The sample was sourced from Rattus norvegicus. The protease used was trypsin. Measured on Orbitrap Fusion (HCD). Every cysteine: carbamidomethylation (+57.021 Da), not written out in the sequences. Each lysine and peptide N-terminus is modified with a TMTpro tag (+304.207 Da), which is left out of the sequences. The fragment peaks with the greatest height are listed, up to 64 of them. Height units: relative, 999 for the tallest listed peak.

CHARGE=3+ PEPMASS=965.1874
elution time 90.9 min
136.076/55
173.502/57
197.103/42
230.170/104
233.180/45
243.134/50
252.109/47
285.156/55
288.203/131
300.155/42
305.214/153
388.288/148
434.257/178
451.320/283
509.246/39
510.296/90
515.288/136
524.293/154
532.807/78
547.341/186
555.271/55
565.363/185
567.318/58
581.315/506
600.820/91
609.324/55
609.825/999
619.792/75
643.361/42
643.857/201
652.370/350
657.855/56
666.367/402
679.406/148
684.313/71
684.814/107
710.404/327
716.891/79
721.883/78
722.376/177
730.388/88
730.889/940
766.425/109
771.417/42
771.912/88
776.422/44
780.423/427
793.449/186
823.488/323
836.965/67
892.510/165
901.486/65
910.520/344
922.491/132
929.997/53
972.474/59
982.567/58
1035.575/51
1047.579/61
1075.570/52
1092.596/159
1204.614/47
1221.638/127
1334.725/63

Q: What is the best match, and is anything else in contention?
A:
1. ELYLSHNGIEVIEGLENNNK: confident

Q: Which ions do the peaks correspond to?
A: b(8)++ at 609.825, b(10)++ at 730.889, b(7)++ at 581.315, b(11)++ at 780.423, b(9)++ at 666.367, b(5) at 910.520, b(3) at 710.404, b(4) at 823.488, y(1) at 451.320, y(4) at 793.449, b(2) at 547.341, y(2) at 565.363, b(1) at 434.257, b(10)-NH3++ at 722.376, b(5)-H2O at 892.510, y(7) at 1092.596, b(6)++ at 524.293, cleaved tag at 305.214, y(3) at 679.406, b(6)-H2O++ at 515.288, y(5) at 922.491, y(8) at 1221.638, b(8)-H2O++ at 600.820, b(11)-NH3++ at 771.912, b(10)-H2O++ at 721.883, b(12)++ at 836.965, b(13)++ at 901.486, y(9) at 1334.725, b(6) at 1047.579, b(9)-NH3++ at 657.855, immonium Y at 136.076, int NGI at 285.156, b(14)++ at 929.997, y(7)-NH3 at 1075.570, y(6) at 1035.575, int IE at 243.134, int HN at 252.109, y(8)-NH3 at 1204.614, y(4)-NH3 at 776.422, b(11)-H2O++ at 771.417, int GIE at 300.155